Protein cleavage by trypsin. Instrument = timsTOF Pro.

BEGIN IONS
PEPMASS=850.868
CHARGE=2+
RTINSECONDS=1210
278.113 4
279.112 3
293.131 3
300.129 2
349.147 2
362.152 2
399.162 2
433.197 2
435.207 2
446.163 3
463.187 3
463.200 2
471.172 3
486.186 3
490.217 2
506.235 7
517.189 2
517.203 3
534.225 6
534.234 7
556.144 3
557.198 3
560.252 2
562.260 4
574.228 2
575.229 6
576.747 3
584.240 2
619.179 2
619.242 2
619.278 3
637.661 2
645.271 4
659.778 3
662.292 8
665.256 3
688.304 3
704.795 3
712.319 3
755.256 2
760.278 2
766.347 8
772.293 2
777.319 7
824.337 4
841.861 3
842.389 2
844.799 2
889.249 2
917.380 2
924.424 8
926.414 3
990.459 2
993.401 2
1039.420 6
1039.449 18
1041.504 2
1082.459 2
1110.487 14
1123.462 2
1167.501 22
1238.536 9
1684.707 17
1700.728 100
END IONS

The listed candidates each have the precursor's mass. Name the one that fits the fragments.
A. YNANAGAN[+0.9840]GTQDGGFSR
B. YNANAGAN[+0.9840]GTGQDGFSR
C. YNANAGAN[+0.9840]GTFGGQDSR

Candidate C, YNANAGAN[+0.9840]GTFGGQDSR. b and y ion matches: 13 for A, 13 for B and 16 for C.

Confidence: very strong
Fragment ions:
mz,ion
562.260,y5
619.278,y6
766.347,y7
924.424,y9
1039.449,y10
1110.487,y11
1167.501,y12
1238.536,y13
712.319,y15^2+
278.113,b2
349.147,b3
463.187,b4
534.234,b5
662.292,b7
777.319,b8
1082.459,b11
446.163,b4-NH3
517.203,b5-NH3
574.228,b6-NH3
645.271,b7-NH3
760.278,b8-NH3
917.380,b10-H2O
506.235,a5
841.861,prec-H2O^2+
1700.728,prec
300.129,internal NAN